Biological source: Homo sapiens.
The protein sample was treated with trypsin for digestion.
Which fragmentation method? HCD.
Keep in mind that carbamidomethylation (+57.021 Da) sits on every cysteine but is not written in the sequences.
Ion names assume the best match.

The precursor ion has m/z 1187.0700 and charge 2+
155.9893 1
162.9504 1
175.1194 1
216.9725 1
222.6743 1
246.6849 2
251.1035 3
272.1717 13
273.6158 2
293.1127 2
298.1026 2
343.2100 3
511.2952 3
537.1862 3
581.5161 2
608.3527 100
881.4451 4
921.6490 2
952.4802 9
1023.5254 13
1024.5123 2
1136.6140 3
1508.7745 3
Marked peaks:
175.1194,y1
272.1717,y2
343.2100,y3
511.2952,y5
608.3527,y6
881.4451,y9
952.4802,y10
1023.5254,y11
1136.6140,y12
1508.7745,y16
Candidate peptides:
- ALTEDTM[+15.9949]SSGDLLAATGDPPAAPR, probability 90%
Modified residues: oxidation on M7
Molecular formula: C98H161N27O39S
Monoisotopic mass: 2372.1166 Da
Precursor error: +3.7 ppm
Source protein: Regulator of G-protein signaling 3 (RGS3, P49796)
Residues: 828-851
Precursor neutral mass: 2372.125 Da
Order not shown by the fragments: A1-S8, S9-L12, T16-D18, P20-A21